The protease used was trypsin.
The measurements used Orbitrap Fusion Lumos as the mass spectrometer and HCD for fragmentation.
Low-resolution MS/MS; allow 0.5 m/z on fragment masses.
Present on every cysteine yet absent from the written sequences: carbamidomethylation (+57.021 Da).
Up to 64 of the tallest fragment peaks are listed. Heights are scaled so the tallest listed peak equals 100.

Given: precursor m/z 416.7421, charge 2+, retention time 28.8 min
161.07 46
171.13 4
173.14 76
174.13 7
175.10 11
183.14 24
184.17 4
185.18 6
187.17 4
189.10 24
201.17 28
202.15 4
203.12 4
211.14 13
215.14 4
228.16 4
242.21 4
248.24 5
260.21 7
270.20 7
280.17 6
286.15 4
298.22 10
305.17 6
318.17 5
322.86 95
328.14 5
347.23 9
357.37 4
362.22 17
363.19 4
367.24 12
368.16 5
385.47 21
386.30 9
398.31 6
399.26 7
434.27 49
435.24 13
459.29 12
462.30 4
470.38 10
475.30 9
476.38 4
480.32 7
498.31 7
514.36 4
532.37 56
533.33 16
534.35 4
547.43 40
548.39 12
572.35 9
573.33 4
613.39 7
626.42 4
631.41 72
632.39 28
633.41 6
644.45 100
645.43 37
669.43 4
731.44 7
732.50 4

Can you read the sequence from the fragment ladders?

A neutral mass of 831.470 Da follows from the precursor at m/z 416.7421 with charge 2+.

Here is the y series, read from the C-terminus and starting from water plus a proton (19.018):
y2 260.21: +241.19 = a gap that may be K/Q + L/I (this step gives no order)
y3 347.23: +87.02 = S
y4 434.27: +87.04 = S
y5 547.43: +113.16 = L/I
y6 644.45: +97.02 = P
y7 731.44: +86.99 = S
Going from the last y ion to the whole peptide (MH+): 101.04 = T

b ions, from the N-terminus, starting at a proton (1.007):
b2 189.10: +188.09 = a gap that may be G + M, or S + T (this step gives no order)
b3 286.15: +97.05 = P
b4 399.26: +113.11 = L/I
b6 573.33: +174.07 = possibly S + S
Final b -> MH+ less water: 241.14 = a gap that may be K/Q + L/I (this step gives no order)

These steps get as far as TSPLSS{241.19}, leaving the gaps open. L = Leu or Ile.

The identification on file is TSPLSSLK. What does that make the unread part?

241.19: LK, 241.179 by calculation
Peptide mass: 831.470 Da (calculated).

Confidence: 0.99
Identified fragments:
161.07 a2
171.13 b2-H2O
189.10 b2
242.21 y2-H2O
260.21 y2
286.15 b3
322.86 y6++
347.23 y3
399.26 b4
434.27 y4
435.24 y4 13C
547.43 y5
548.39 y5 13C
573.33 b6
626.42 y6-H2O
644.45 y6
645.43 y6 13C
731.44 y7